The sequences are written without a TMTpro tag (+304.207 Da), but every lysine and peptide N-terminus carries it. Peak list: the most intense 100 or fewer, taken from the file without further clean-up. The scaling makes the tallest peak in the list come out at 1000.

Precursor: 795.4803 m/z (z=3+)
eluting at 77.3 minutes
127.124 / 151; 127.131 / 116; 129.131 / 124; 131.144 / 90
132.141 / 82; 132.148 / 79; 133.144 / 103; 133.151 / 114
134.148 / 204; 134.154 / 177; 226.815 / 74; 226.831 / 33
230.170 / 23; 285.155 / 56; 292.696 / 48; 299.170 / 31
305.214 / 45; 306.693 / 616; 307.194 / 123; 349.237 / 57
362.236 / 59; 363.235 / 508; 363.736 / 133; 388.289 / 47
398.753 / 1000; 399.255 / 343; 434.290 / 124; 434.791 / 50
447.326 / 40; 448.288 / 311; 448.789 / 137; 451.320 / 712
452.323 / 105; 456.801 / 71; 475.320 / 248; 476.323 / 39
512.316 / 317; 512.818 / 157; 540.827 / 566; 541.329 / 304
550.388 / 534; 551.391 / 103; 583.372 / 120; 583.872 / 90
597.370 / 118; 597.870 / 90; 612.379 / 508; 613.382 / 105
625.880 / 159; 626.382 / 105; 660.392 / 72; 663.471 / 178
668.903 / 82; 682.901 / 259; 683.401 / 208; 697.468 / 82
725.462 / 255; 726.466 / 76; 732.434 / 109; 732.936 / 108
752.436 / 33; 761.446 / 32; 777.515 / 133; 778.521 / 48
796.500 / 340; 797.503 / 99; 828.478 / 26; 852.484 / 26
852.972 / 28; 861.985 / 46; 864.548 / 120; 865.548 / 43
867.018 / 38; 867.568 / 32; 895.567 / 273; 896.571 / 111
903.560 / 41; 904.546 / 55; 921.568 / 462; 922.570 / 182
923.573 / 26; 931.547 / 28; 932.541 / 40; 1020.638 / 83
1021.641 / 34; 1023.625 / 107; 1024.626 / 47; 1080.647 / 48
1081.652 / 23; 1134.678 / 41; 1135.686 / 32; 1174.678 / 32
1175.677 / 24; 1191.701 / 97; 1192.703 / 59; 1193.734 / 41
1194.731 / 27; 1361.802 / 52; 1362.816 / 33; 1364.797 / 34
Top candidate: GIHIAVQGLGNVGSNLVK - possible, 50% / GLHIAVQGLGNVGSNLVK - possible, 50%
The I/L forms fit the peaks equally well.
Matched peaks under the best match:
127.124  tag reporter
127.131  tag reporter
129.131  tag reporter
131.144  tag reporter
132.141  tag reporter
132.148  tag reporter
133.144  tag reporter
133.151  tag reporter
134.148  tag reporter
134.154  tag reporter
285.155  int(VQG)
299.170  int(AVQ)
305.214  intact tag
306.693  b3(2+)
307.194  b3(2+) iso1
362.236  b1
363.235  b4(2+)
363.736  b4(2+) iso1
398.753  b5(2+)
399.255  b5(2+) iso1
434.290  y1-NH3
447.326  a2
448.288  b6(2+)
448.789  b6(2+) iso1
451.320  y1
452.323  y1 iso1
475.320  b2
476.323  b2 iso1
512.316  b7(2+)
512.818  b7(2+) iso1
540.827  b8(2+)
541.329  b8(2+) iso1
550.388  y2
551.391  y2 iso1
597.370  b9(2+)
597.870  b9(2+) iso1
612.379  b3
613.382  b3 iso1
625.880  b10(2+)
626.382  b10(2+) iso1
663.471  y3
682.901  b11(2+)
683.401  b11(2+) iso1
697.468  a4
725.462  b4
726.466  b4 iso1
732.434  b12(2+)
732.936  b12(2+) iso1
752.436  b13-NH3(2+)
777.515  y4
778.521  y4 iso1
852.484  b15-H2O(2+)
852.972  b15-NH3(2+)
864.548  y5
865.548  y5 iso1
867.568  a6
895.567  b6
896.571  b6 iso1
903.560  y6-H2O
904.546  y6-NH3
921.568  y6
922.570  y6 iso1
923.573  y6 iso2
1020.638  y7
1021.641  y7 iso1
1023.625  b7
1024.626  b7 iso1
1080.647  b8
1081.652  b8 iso1
1134.678  y8
1135.686  y8 iso1
1174.678  y9-NH3
1175.677  y9-NH3 iso1
1191.701  y9
1192.703  y9 iso1
1193.734  b9
1194.731  b9 iso1
1361.802  y11
1362.816  y11 iso1
1364.797  b11

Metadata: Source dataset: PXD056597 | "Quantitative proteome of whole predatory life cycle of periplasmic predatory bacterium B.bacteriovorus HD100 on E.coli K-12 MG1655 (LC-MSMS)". Sample origin: Bdellovibrio bacteriovorus HD100. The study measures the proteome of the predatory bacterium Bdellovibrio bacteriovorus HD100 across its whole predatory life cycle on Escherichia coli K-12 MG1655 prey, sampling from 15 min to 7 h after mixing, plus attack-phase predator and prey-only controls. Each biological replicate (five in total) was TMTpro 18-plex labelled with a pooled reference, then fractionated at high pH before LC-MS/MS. Conditions of this sample: strain: HD100 and K-12 MG1655; material: cell pellet; genotype: wild type; medium: Ca/HEPES buffer. The digest was prepared with trypsin. The instrument was Orbitrap Fusion Lumos.